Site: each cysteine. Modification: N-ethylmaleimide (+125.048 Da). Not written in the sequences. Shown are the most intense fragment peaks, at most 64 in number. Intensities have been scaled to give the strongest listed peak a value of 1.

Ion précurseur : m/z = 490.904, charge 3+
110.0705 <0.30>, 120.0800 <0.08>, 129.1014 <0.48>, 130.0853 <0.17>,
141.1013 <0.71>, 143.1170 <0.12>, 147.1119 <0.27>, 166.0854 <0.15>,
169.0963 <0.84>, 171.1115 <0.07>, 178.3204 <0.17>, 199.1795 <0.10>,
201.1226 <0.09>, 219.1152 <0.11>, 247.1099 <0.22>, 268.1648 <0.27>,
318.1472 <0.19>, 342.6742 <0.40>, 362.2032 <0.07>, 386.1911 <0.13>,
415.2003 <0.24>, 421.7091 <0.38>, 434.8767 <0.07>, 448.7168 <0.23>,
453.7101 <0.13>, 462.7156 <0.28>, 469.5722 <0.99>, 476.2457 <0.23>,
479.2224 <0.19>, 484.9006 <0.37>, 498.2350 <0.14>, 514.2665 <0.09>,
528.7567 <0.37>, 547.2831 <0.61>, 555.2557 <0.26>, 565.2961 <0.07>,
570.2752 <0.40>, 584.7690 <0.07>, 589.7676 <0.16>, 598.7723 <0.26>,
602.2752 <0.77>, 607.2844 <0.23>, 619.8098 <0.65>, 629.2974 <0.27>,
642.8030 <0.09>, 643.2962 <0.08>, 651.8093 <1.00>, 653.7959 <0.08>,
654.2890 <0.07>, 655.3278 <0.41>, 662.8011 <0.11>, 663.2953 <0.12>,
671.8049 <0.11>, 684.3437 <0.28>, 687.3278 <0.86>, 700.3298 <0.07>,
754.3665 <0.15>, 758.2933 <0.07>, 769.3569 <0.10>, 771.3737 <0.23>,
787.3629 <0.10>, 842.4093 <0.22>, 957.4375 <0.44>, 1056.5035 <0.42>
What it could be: {"PAVM[+15.9949]VDASHANSQK": "secure, 99%"}
Modified residues: oxidation on M4
Formula: C60H99N19O22S
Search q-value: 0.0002
Observed mass: 1469.690 Da
Cleavage: one end was not made by the enzyme
Residues the ladder does not order: none
Annotation: 110.0705: imm. H | 129.1014: y1-H2O | 130.0853: y1-NH3 | 141.1013: a2 | 143.1170: int(AV-CO) | 147.1119: y1 | 169.0963: b2 | 171.1115: int(AV) | 219.1152: int(VM[+15.9949]-CO) | 247.1099: int(VM[+15.9949]) | 268.1648: b3 | 318.1472: int(AVM[+15.9949]) | 342.6742: y6++ | 362.2032: y3 | 386.1911: y7++ | 415.2003: b4 | 421.7091: y8++ | 434.8767: y12+++ | 453.7101: b9-H2O++ | 462.7156: b9++ | 469.5722: prec-CH4SO+++ | 476.2457: y4 | 479.2224: y9++ | 484.9006: prec-H2O+++ | 498.2350: b10++ | 514.2665: b5 | 528.7567: y10++ | 547.2831: y5 | 555.2557: b11++ | 565.2961: b6-CH4SO | 570.2752: y11-CH4SO++ | 589.7676: b12-H2O++ | 598.7723: b12++ | 602.2752: y11++ | 619.8098: y12-CH4SO++ | 629.2974: b6 | 642.8030: y12-H2O++ | 643.2962: y12-NH3++ | 651.8093: y12++ | 653.7959: b13-H2O++ | 654.2890: b13-NH3++ | 655.3278: y13-CH4SO++ | 662.8011: b13++ | 684.3437: y6 | 687.3278: y13++ | 700.3298: b7 | 769.3569: b8-H2O | 771.3737: y7 | 787.3629: b8 | 842.4093: y8 | 957.4375: y9 | 1056.5035: y10

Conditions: The study's record names Yarrowia lipolytica and Rhodotorula toruloides. Sample conditions: strain: IFO0880; material: cells; method: label-free data-dependent acquisition, Orbitrap Fusion Lumos. The digest was prepared with trypsin. Acquired with HCD fragmentation.